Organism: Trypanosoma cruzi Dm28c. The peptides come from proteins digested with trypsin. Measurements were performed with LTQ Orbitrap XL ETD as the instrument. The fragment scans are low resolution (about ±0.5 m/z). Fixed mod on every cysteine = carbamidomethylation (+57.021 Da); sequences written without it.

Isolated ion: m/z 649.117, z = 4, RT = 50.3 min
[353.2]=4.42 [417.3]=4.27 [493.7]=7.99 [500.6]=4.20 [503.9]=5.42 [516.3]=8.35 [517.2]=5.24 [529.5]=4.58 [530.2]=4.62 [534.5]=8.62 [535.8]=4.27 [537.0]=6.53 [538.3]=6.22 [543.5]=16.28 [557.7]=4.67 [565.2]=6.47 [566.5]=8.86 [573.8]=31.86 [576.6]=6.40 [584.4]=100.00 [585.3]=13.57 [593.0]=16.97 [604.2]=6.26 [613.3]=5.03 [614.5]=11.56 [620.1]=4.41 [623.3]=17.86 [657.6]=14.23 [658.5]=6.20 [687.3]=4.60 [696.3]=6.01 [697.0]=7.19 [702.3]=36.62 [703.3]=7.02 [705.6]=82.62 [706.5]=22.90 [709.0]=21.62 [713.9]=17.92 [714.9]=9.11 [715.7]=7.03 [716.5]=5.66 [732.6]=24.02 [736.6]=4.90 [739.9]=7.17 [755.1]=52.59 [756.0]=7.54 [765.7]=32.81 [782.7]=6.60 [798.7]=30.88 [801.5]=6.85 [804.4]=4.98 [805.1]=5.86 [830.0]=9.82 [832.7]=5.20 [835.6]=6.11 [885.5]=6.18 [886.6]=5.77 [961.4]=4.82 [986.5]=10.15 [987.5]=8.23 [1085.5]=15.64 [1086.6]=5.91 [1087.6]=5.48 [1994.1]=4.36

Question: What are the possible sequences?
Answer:
* VTVVAGKDSEVVELPANPTLADLKK (prob. 0.99)

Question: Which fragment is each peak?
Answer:
- y6, 687.3
- y8, 885.5
- y9++, 500.6
- y10++, 535.8
- y13++, 705.6
- y14++, 755.1
- y14+++, 503.9
- y15++, 804.4
- y20+++, 709.0
- y21+++, 732.6
- y22+++, 765.7
- b10, 986.5
- b10++, 493.7
- b11, 1085.5
- b11++, 543.5
- b12++, 593.0
- b13++, 657.6
- b14++, 713.9
- b11-H2O++, 534.5
- y11++ or b12-NH3++, 584.4
- b11 iso1, 1086.6

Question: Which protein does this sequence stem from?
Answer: Putative 3-oxo-5-alpha-steroid 4-dehydrogenase (C4B63_11g67, A0A2V2VWH9), residues 60 to 84; it is shared, with other genes numbering 3.

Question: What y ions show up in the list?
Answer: y6, y8, y9, y10, y13, y14, y15, y20, y21 and y22.

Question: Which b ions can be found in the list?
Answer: b10, b11, b12, b13 and b14.

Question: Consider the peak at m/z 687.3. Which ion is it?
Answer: The ion y6 accounts for m/z 687.3: the last 6 residues (LADLKK), charge 1+.